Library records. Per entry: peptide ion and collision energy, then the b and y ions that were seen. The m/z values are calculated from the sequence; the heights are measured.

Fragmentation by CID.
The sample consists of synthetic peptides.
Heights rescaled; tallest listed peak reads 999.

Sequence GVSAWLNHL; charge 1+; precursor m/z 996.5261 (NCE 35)
383.204	120	y3
496.288	90	y4
501.246	20	b5
614.330	50	b6
682.367	150	y5
728.373	40	b7
753.404	80	y6
840.436	170	y7
865.432	999	b8

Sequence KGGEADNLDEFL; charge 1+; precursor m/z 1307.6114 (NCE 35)
443.225	40	b5
523.240	10	y4
558.252	360	b6
672.295	60	b7
750.367	50	y6
785.379	250	b8
865.394	70	y7
900.406	969	b9
936.431	20	y8
1029.448	559	b10
1122.495	70	y10
1176.517	999	b11
1179.516	140	y11

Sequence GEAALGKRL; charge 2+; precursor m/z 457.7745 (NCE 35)
187.071	200	b2
258.108	240	b3
288.203	80	y2
293.705	110	y5^2+
329.146	370	b4
364.742	999	y7^2+
392.227	150	b8^2+
416.298	80	y3
429.264	50	y8^2+
442.230	70	b5
473.319	849	y4
499.251	10	b6
586.404	500	y5
657.441	210	y6
728.478	170	y7

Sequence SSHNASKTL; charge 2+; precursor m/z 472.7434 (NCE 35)
175.071	30	b2
233.150	200	y2
312.130	70	b3
356.672	70	b7^2+
361.245	50	y3
385.711	999	y7^2+
407.196	490	b8^2+
426.173	100	b4
429.227	60	y8^2+
448.277	70	y4
497.210	110	b5
519.314	70	y5
584.242	110	b6
633.357	170	y6
712.337	400	b7
770.416	30	y7
813.385	30	b8

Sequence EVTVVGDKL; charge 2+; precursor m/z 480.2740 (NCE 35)
229.118	60	b2
260.197	70	y2
315.695	20	y6^2+
330.166	90	b3
366.219	80	y7^2+
375.224	40	y3
414.727	210	b8^2+
415.753	90	y8^2+
429.234	60	b4
432.245	999	y4
528.303	60	b5
531.314	639	y5
585.324	10	b6
630.382	80	y6
700.351	40	b7
731.430	230	y7
828.446	120	b8
830.498	30	y8

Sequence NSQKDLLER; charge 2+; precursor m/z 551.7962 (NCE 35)
175.119	126	y1
202.082	38	b2
287.135	13	b5^2+
304.162	126	y2
330.141	114	b3
387.229	51	y6^2+
417.246	215	y3
451.259	76	y7^2+
458.236	38	b4
494.775	455	y8^2+
530.330	493	y4
573.263	190	b5
645.357	999	y5
686.347	38	b6
773.452	696	y6
799.431	38	b7
901.510	190	y7
928.473	101	b8